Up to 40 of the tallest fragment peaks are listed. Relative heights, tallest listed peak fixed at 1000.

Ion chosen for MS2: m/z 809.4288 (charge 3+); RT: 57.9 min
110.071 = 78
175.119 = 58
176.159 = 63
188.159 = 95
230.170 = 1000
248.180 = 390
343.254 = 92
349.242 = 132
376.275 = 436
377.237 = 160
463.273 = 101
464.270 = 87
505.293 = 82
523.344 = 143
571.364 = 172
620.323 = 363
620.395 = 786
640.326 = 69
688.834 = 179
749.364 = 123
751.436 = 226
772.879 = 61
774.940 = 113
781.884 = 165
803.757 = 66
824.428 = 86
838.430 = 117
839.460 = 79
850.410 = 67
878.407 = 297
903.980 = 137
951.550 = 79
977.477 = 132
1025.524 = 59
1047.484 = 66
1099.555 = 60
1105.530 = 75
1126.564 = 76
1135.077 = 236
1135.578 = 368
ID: (tmt)-FQDEEVQRDVSIMPFK(tmt)
Certainty: confident
PTMs: a TMT 6/10/11-plex tag on the N-terminus and a TMT 6/10/11-plex tag on K16 | Chemical formula: C103[13C]8H174N24[15N]2O32S | Monoisotopic mass: 2425.2717 Da | Precursor error: -2.9 ppm | Explained intensity: 71% | Bonds covered: 14 of 15 | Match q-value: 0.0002 | Precursor neutral mass: 2425.265 Da | Order not fixed by the main ion series: R8-D9
Ions assigned:
230.17 whole tag
349.24 a1
376.28 y1
377.24 b1
505.29 b2
523.34 y2
620.32 b3
620.40 y3
688.83 b9²⁺
749.36 b4
751.44 y4
772.88 b11-H2O²⁺
774.94 y11²⁺
781.88 b11²⁺
803.76 p-NH3³⁺
838.43 b12²⁺
839.46 y12²⁺
850.41 a5
878.41 b5
903.98 y13²⁺
951.55 y6
977.48 b6
1025.52 y15²⁺
1105.53 b7

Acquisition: Proteins were cut into peptides with trypsin.